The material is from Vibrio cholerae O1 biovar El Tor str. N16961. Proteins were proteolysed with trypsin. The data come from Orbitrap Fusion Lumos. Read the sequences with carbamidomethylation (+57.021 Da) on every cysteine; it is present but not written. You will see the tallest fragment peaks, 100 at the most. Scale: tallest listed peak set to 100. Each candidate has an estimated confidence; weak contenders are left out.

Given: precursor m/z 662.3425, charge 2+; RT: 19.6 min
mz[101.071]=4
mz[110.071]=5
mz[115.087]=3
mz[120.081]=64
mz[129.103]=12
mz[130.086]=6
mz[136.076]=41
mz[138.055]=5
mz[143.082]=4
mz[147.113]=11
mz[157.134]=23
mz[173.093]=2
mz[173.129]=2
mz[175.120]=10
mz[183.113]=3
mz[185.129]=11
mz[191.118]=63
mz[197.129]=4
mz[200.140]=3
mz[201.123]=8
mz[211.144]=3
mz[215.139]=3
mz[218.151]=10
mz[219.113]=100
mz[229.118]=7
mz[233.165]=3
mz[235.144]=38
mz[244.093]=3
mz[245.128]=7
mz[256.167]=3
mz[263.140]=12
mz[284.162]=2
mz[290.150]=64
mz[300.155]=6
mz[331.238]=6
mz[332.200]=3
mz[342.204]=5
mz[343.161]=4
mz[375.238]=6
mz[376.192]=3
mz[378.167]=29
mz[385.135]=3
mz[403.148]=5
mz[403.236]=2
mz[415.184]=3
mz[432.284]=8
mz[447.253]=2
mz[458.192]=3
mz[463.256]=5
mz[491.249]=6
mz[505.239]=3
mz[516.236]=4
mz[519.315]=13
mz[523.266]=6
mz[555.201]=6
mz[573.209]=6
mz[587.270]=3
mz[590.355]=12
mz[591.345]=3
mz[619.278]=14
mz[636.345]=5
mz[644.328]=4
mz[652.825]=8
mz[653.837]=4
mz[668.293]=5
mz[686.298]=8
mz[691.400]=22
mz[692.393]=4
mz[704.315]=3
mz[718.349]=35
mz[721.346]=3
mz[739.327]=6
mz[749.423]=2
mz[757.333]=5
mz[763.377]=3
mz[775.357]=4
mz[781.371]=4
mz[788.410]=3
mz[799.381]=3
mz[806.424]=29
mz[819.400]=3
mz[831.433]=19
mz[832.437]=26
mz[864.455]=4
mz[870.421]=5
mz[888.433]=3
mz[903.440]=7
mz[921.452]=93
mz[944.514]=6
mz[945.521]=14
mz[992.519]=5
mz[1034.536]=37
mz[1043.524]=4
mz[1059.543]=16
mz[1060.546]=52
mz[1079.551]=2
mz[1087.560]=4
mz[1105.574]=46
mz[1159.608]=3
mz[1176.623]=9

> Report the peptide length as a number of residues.
Residues: 13.

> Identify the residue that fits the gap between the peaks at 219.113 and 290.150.
For a gap of 71.037, the match is alanine (A), with residue mass 71.037.

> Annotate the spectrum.
147.113 → y1 +K
218.151 → y2 +A
331.238 → y3 +I
432.284 → y4 +T
519.315 → y5 +S
590.355 → y6 +A
691.400 → y7 +T
806.424 → y8 +D
921.452 → y9 +D
1034.536 → y10 +L
1105.574 → y11 +A
1176.623 → y12 +A
219.113 → b2 +FA
290.150 → b3 +A
403.236 → b4 +L
129.103 → y1-H2O
130.086 → y1-NH3
200.140 → y2-H2O
201.123 → y2-NH3
788.410 → y8-H2O
903.440 → y9-H2O
1087.560 → y11-H2O
191.118 → a2
375.238 → a4
653.837 → parent-NH3++
115.087 → int. AA-CO
143.082 → int. AA
157.134 → int. AL-CO
173.093 → int. TA
185.129 → int. AL
197.129 → int. TI-H2O
215.139 → int. TI
229.118 → int. LD
256.167 → int. AAL
300.155 → int. ALD
403.148 → int. DDTA
415.184 → int. ALDD
120.081 → Imm-F

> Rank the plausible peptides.
FAALDDTASTIAK (confidence 0.99)